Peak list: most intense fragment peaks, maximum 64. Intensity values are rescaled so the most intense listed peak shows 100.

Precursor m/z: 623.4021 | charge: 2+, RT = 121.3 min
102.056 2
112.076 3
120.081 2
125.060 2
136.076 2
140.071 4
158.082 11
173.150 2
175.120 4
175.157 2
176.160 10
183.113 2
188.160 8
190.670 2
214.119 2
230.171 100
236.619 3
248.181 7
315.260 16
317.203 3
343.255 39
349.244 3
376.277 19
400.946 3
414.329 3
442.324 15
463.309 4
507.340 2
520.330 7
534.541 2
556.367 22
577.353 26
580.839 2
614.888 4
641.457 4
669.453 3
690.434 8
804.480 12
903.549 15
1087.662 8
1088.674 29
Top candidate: (tmt)-LVNLGGSK(tmt)
Match probability: 0.99
PTMs: a TMT 6/10/11-plex tag on the N-terminus and a TMT 6/10/11-plex tag on K8
Chemical formula: C50[13C]8H102N12[15N]2O15
Calculated monoisotopic mass: 1244.7858 Da
Bonds covered: 7 of 7
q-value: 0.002
Species: Homo sapiens
Observed mass: 1244.790 Da
Order taken from the database: none
Explained peaks:
214.119,int(VN)
230.171,whole tag
315.260,a1
343.255,b1
376.277,y1
414.329,a2
442.324,b2
463.309,y2
520.330,y3
556.367,b3
577.353,y4
614.888,parent-NH3++
641.457,a4
669.453,b4
690.434,y5
804.480,y6
903.549,y7

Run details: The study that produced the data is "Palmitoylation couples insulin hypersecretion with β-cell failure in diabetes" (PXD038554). Taxon: Mus musculus. The sample: material: pancreatic islets; extract: acyl-RAC palmitoylated protein enrichment. Protein digestion was performed with trypsin. Measured on Q Exactive HF.